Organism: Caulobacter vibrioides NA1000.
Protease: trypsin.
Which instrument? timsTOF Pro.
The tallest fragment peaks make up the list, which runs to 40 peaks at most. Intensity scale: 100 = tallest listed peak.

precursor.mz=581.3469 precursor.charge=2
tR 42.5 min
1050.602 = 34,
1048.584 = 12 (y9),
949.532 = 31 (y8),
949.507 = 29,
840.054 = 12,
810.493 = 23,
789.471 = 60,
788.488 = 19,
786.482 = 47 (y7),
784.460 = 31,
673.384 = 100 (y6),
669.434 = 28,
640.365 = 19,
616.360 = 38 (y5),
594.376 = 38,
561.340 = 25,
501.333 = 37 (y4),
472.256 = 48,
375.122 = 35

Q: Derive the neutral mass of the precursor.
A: By the relation M = (m/z − 1.00728) × 2, M is 1160.679 Da.

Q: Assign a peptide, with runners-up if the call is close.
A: IVYIGDLIQK (near certain)

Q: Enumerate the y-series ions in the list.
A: y4, y5, y6, y7, y8 and y9.